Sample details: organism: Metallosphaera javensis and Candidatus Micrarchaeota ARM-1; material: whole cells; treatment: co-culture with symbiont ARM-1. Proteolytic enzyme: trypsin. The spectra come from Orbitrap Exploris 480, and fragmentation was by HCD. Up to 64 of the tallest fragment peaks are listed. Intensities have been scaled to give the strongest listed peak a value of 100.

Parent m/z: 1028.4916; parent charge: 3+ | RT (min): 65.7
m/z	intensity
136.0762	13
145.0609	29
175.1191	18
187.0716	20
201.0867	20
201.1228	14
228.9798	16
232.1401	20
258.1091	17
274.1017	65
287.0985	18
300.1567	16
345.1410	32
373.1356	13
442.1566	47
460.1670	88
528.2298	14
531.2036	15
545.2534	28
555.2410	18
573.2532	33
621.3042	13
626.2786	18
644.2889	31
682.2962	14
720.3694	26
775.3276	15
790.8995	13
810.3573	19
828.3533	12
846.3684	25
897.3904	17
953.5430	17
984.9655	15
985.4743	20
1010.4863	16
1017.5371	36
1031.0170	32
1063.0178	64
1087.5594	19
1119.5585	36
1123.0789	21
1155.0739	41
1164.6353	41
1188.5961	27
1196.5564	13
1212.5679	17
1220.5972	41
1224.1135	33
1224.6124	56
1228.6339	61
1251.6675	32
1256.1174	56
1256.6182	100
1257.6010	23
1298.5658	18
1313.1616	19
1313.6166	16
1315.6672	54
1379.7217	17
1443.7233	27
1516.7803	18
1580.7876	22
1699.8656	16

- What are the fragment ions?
  y1 (175.12) | y2 (232.14) | y5 (621.30) | y6 (720.37) | y9 (1017.54) | y11 (1228.63) | y12 (1315.67) | y13 (1443.72) | y14 (1580.79) | y14++ (790.90) | y17++ (984.97) | y19++ (1063.02) | y20++ (1119.56) | y21++ (1155.07) | y22++ (1220.60) | y23++ (1256.12) | b2 (145.06) | b3 (274.10) | b4 (345.14) | b5 (460.17) | b6 (573.25) | b7 (644.29) | b8 (775.33) | b9 (846.37) | y9-CH4SO (953.54) | y11-CH4SO (1164.64) | y12-CH4SO (1251.67) | y13-CH4SO (1379.72) | y14-CH4SO (1516.78) | y19-CH4SO++ (1031.02) | y20-CH4SO++ (1087.56) | y21-CH4SO++ (1123.08) | y22-CH4SO++ (1188.60) | y23-CH4SO++ (1224.11) | b5-H2O (442.16) | b6-H2O (555.24) | b7-H2O (626.28) | b9-H2O (828.35) | a6 (545.25) | int(GE) (187.07) | int(EA) (201.09) | int(TV) (201.12) | int(EQ) (258.11) | int(ADI) (300.16) | int(GEAD) (373.14) | y17++ 13C (985.47) | y23-CH4SO++ 13C (1224.61) | y23++ 13C (1256.62)

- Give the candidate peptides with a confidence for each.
  #1 SGEADIAMAIGVEQMHQSPNPTVVEM(ox)IGR (confident)

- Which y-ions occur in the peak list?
  y1, y2, y5, y6, y9, y11, y12, y13, y14, y17, y19, y20, y21, y22 and y23.

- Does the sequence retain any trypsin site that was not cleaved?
  Zero.

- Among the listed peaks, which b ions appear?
  b2, b3, b4, b5, b6, b7, b8 and b9.

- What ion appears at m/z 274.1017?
  Identity of m/z 274.1017: b3 - the first 3 residues (SGE), charge 1+.